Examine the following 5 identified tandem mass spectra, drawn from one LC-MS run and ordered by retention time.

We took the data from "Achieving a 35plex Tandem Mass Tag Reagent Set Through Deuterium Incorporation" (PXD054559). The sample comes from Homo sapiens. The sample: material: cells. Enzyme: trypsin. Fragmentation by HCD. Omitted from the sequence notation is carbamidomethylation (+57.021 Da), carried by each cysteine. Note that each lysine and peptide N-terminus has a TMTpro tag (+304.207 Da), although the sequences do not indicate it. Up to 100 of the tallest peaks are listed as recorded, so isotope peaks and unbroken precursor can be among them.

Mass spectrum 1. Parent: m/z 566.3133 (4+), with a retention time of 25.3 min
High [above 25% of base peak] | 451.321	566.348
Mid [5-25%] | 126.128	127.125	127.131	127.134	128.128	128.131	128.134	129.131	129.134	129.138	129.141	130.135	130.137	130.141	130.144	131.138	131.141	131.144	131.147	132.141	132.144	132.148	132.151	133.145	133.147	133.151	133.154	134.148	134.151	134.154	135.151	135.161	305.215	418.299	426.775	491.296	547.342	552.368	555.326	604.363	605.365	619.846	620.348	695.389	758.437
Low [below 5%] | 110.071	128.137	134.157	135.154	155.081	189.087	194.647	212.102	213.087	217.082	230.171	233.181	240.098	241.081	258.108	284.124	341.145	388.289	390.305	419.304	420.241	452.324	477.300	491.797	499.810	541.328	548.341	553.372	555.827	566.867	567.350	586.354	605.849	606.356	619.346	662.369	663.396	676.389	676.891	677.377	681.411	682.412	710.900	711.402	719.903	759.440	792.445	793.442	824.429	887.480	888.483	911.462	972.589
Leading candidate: DKEQELSEEDK
Confidence: 99%
Formula: C78[13C]21H163N17[15N]6O35
Cleavages seen: 9 of 10
Marked peaks: {"126.128": "reporter", "127.125": "reporter", "127.131": "reporter", "127.134": "reporter", "128.128": "reporter", "128.131": "reporter", "128.134": "reporter", "128.137": "reporter", "129.131": "reporter", "129.134": "reporter", "129.138": "reporter", "129.141": "reporter", "130.135": "reporter", "130.137": "reporter", "130.141": "reporter", "130.144": "reporter", "131.138": "reporter", "131.141": "reporter", "131.144": "reporter", "131.147": "reporter", "132.141": "reporter", "132.144": "reporter", "132.148": "reporter", "132.151": "reporter", "133.145": "reporter", "133.147": "reporter", "133.151": "reporter", "133.154": "reporter", "134.148": "reporter", "134.151": "reporter", "134.154": "reporter", "134.157": "reporter", "135.151": "reporter", "135.154": "reporter", "135.161": "reporter", "305.215": "cleaved tag", "420.241": "b1", "426.775": "b2(2+)", "451.321": "y1", "452.324": "y1 isotope", "491.296": "b3(2+)", "491.797": "b3(2+) isotope", "555.326": "b4(2+)", "555.827": "b4(2+) isotope", "619.846": "b5(2+)", "620.348": "b5(2+) isotope", "676.389": "b6(2+)", "676.891": "b6(2+) isotope", "677.377": "y3-H2O", "695.389": "y3", "710.900": "b7-H2O(2+)", "711.402": "b7-H2O(2+) isotope", "719.903": "b7(2+)", "824.429": "y4", "911.462": "y5"}
Probable co-eluting peptide: LEGPGEQETK (3+, m/z 565.99): b2 547.342, y2 552.368, b3 604.363, y3 681.411, b5 758.437, b6 887.480

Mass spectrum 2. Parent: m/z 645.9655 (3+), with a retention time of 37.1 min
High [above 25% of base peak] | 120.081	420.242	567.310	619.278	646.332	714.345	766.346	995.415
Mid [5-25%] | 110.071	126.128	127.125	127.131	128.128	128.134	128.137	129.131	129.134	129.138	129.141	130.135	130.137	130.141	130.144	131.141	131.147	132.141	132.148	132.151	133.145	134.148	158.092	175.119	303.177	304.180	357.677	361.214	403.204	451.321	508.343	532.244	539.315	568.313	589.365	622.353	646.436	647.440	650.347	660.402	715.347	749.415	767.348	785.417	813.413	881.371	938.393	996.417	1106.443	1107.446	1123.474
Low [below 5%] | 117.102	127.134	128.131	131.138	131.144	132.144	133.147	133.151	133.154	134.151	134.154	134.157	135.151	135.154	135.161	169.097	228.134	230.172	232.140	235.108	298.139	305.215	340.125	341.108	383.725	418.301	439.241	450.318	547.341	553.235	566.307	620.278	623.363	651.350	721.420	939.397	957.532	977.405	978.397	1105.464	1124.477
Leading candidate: DFM(ox)VQGGDFSEGNGR
Confidence: 99%
Formula: C75[13C]7H123N21[15N]2O29S
Cleavages seen: 13 of 14
Marked peaks: {"120.081": "imm. F", "126.128": "reporter", "127.125": "reporter", "127.131": "reporter", "127.134": "reporter", "128.128": "reporter", "128.131": "reporter", "128.134": "reporter", "128.137": "reporter", "129.131": "reporter", "129.134": "reporter", "129.138": "reporter", "129.141": "reporter", "130.135": "reporter", "130.137": "reporter", "130.141": "reporter", "130.144": "reporter", "131.138": "reporter", "131.141": "reporter", "131.144": "reporter", "131.147": "reporter", "132.141": "reporter", "132.144": "reporter", "132.148": "reporter", "132.151": "reporter", "133.145": "reporter", "133.147": "reporter", "133.151": "reporter", "133.154": "reporter", "134.148": "reporter", "134.151": "reporter", "134.154": "reporter", "134.157": "reporter", "135.151": "reporter", "135.154": "reporter", "135.161": "reporter", "158.092": "y1-NH3", "175.119": "y1", "228.134": "internal VQ", "232.140": "y2", "235.108": "internal FS", "305.215": "cleaved tag", "403.204": "y4", "420.242": "b1", "532.244": "y5", "539.315": "a2", "553.235": "y11-H2O(2+)", "567.310": "b2", "568.313": "b2 isotope", "619.278": "y6", "620.278": "y6 isotope", "650.347": "b3-CH4SO", "651.350": "b3-CH4SO isotope", "714.345": "b3", "715.347": "b3 isotope", "749.415": "b4-CH4SO", "766.346": "y7", "767.348": "y7 isotope", "785.417": "a4", "813.413": "b4", "881.371": "y8", "938.393": "y9", "939.397": "y9 isotope", "977.405": "y10-H2O", "978.397": "y10-NH3", "995.415": "y10", "996.417": "y10 isotope", "1105.464": "y11-H2O", "1106.443": "y11-NH3", "1107.446": "y11-NH3 isotope", "1123.474": "y11", "1124.477": "y11 isotope"}

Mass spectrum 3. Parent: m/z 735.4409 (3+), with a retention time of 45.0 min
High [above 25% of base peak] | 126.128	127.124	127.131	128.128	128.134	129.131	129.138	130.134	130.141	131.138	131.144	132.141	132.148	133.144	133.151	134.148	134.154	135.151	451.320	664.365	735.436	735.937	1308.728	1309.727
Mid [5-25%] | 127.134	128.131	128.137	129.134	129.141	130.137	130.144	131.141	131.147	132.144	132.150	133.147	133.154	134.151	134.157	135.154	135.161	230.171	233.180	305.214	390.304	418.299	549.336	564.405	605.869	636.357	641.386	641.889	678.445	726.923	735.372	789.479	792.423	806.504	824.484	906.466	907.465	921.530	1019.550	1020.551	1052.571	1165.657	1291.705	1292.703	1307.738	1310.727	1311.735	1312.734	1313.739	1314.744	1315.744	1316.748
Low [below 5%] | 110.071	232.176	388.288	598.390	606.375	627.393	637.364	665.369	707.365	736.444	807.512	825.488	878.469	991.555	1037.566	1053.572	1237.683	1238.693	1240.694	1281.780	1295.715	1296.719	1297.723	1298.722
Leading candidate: KVESTGAVPEFK
Confidence: 90%
Formula: C82[13C]21H169N17[15N]6O28
Cleavages seen: 5 of 11
Marked peaks: {"126.128": "reporter", "127.124": "reporter", "127.131": "reporter", "127.134": "reporter", "128.128": "reporter", "128.131": "reporter", "128.134": "reporter", "128.137": "reporter", "129.131": "reporter", "129.134": "reporter", "129.138": "reporter", "129.141": "reporter", "130.134": "reporter", "130.137": "reporter", "130.141": "reporter", "130.144": "reporter", "131.138": "reporter", "131.141": "reporter", "131.144": "reporter", "131.147": "reporter", "132.141": "reporter", "132.144": "reporter", "132.148": "reporter", "132.150": "reporter", "133.144": "reporter", "133.147": "reporter", "133.151": "reporter", "133.154": "reporter", "134.148": "reporter", "134.151": "reporter", "134.154": "reporter", "134.157": "reporter", "135.151": "reporter", "135.154": "reporter", "135.161": "reporter", "305.214": "cleaved tag", "451.320": "y1", "598.390": "y2", "605.869": "b6(2+)", "606.375": "b6(2+) isotope", "641.386": "b7(2+)", "641.889": "b7(2+) isotope", "824.484": "y4", "825.488": "y4 isotope", "1281.780": "b7"}

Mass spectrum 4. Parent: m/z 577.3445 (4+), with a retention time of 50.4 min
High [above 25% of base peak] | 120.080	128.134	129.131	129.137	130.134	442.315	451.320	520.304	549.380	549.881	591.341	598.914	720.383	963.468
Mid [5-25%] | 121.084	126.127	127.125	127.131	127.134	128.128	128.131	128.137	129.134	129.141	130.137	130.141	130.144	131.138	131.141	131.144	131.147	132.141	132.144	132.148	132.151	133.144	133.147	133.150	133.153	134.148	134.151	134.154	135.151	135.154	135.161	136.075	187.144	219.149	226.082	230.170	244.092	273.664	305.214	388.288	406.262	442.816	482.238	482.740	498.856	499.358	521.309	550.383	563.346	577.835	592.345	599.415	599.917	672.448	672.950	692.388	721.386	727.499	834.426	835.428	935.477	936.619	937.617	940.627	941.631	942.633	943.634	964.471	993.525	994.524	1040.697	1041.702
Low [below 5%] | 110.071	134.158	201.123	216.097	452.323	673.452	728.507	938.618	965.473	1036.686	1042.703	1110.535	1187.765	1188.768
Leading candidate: TNAENEFVTIKK
Confidence: 99%
Formula: C85[13C]21H175N19[15N]6O30
Cleavages seen: 11 of 11
Marked peaks: {"120.080": "imm. F", "121.084": "imm. F isotope", "126.127": "reporter", "127.125": "reporter", "127.131": "reporter", "127.134": "reporter", "128.128": "reporter", "128.131": "reporter", "128.134": "reporter", "128.137": "reporter", "129.131": "reporter", "129.134": "reporter", "129.137": "reporter", "129.141": "reporter", "130.134": "reporter", "130.137": "reporter", "130.141": "reporter", "130.144": "reporter", "131.138": "reporter", "131.141": "reporter", "131.144": "reporter", "131.147": "reporter", "132.141": "reporter", "132.144": "reporter", "132.148": "reporter", "132.151": "reporter", "133.144": "reporter", "133.147": "reporter", "133.150": "reporter", "133.153": "reporter", "134.148": "reporter", "134.151": "reporter", "134.154": "reporter", "134.158": "reporter", "135.151": "reporter", "135.154": "reporter", "135.161": "reporter", "201.123": "internal VT", "216.097": "internal EN-CO", "226.082": "internal EN-H2O", "244.092": "internal EN", "305.214": "cleaved tag", "406.262": "b1", "442.315": "y2(2+)", "442.816": "y2(2+) isotope", "451.320": "y1", "452.323": "y1 isotope", "498.856": "y3(2+)", "499.358": "y3(2+) isotope", "520.304": "b2", "521.309": "b2 isotope", "549.380": "y4(2+)", "549.881": "y4(2+) isotope", "550.383": "y4(2+) 2nd isotope", "563.346": "a3", "591.341": "b3", "592.345": "b3 isotope", "598.914": "y5(2+)", "599.415": "y5(2+) isotope", "599.917": "y5(2+) 2nd isotope", "672.448": "y6(2+)", "672.950": "y6(2+) isotope", "673.452": "y6(2+) 2nd isotope", "692.388": "a4", "720.383": "b4", "721.386": "b4 isotope", "834.426": "b5", "835.428": "b5 isotope", "935.477": "a6", "963.468": "b6", "964.471": "b6 isotope", "965.473": "b6 2nd isotope", "1110.535": "b7"}

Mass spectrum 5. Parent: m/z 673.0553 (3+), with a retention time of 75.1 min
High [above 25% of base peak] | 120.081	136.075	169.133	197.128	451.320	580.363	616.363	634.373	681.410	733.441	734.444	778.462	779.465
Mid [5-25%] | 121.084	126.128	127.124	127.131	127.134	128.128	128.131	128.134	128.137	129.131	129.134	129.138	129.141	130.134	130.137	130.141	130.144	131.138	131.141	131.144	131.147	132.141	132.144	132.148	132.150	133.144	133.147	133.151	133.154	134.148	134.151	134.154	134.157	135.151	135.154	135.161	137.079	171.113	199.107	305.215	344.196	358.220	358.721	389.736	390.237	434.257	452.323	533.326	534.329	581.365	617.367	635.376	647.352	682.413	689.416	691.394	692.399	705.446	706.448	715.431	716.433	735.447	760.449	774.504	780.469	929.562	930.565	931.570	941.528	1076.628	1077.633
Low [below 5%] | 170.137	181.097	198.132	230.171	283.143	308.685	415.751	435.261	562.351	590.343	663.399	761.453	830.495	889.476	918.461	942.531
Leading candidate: EVTVPVFYPTEK
Confidence: 99%
Formula: C83[13C]14H151N15[15N]4O26
Cleavages seen: 11 of 11
Marked peaks: {"120.081": "imm. F", "121.084": "imm. F isotope", "126.128": "reporter", "127.124": "reporter", "127.131": "reporter", "127.134": "reporter", "128.128": "reporter", "128.131": "reporter", "128.134": "reporter", "128.137": "reporter", "129.131": "reporter", "129.134": "reporter", "129.138": "reporter", "129.141": "reporter", "130.134": "reporter", "130.137": "reporter", "130.141": "reporter", "130.144": "reporter", "131.138": "reporter", "131.141": "reporter", "131.144": "reporter", "131.147": "reporter", "132.141": "reporter", "132.144": "reporter", "132.148": "reporter", "132.150": "reporter", "133.144": "reporter", "133.147": "reporter", "133.151": "reporter", "133.154": "reporter", "134.148": "reporter", "134.151": "reporter", "134.154": "reporter", "134.157": "reporter", "135.151": "reporter", "135.154": "reporter", "135.161": "reporter", "136.075": "imm. Y", "137.079": "imm. Y isotope", "169.133": "internal VP-CO", "170.137": "internal VP-CO isotope", "171.113": "internal PT-CO", "181.097": "internal PT-H2O", "197.128": "internal VP", "198.132": "internal VP isotope", "199.107": "internal PT", "305.215": "cleaved tag", "344.196": "internal PVF", "389.736": "y4(2+)", "390.237": "y4(2+) isotope", "434.257": "b1", "435.261": "b1 isotope", "451.320": "y1", "452.323": "y1 isotope", "533.326": "b2", "534.329": "b2 isotope", "562.351": "y2-H2O", "580.363": "y2", "581.365": "y2 isotope", "616.363": "b3-H2O", "617.367": "b3-H2O isotope", "634.373": "b3", "635.376": "b3 isotope", "663.399": "y3-H2O", "681.410": "y3", "682.413": "y3 isotope", "705.446": "a4", "706.448": "a4 isotope", "715.431": "b4-H2O", "716.433": "b4-H2O isotope", "733.441": "b4", "734.444": "b4 isotope", "735.447": "b4 2nd isotope", "760.449": "y4-H2O", "761.453": "y4-H2O isotope", "778.462": "y4", "779.465": "y4 isotope", "780.469": "y4 2nd isotope", "830.495": "b5", "929.562": "b6", "930.565": "b6 isotope", "931.570": "b6 2nd isotope", "941.528": "y5", "942.531": "y5 isotope", "1076.628": "b7", "1077.633": "b7 isotope"}